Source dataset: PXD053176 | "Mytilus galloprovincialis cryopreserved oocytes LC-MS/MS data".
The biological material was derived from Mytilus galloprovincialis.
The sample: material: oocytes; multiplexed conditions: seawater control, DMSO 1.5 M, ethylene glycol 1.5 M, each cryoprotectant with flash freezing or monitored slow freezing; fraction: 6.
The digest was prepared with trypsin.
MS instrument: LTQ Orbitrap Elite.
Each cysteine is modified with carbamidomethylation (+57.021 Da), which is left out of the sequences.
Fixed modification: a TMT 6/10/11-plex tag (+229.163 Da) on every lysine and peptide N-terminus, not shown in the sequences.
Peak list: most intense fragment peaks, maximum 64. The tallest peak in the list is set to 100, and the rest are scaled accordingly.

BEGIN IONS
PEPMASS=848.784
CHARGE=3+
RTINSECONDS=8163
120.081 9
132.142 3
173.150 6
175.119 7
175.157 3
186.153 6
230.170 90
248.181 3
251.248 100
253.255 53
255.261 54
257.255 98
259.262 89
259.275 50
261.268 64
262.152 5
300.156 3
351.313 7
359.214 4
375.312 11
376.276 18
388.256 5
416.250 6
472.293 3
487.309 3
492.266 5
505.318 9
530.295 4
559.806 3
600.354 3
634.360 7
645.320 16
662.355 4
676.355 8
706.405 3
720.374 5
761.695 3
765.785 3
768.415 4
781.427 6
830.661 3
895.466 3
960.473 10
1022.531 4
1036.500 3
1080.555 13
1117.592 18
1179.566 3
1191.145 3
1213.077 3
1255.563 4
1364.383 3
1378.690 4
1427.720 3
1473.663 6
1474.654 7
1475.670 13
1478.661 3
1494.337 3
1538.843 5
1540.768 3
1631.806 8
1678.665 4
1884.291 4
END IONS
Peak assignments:
376.276 y1
505.318 y2
634.360 y3
781.427 y4
895.466 y5
1080.555 y7
1427.720 y10
416.250 b1
530.295 b2
645.320 b3
1117.592 b5
676.355 b7²⁺
768.415 b9²⁺
487.309 y2-H2O
388.256 a1
120.081 imm F
230.170 whole tag
Top candidate: WNDKDFSIANNFEQ[Deamidated]K (prob. 0.90)
PTMs: deamidation on Q14
Calculated mass: 2543.3265 Da
Matched intensity: 24%
Cleavages seen: 12 of 14
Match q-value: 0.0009
Precursor neutral mass: 2543.330 Da
Order not shown by the fragments: K4-D5, F6-S7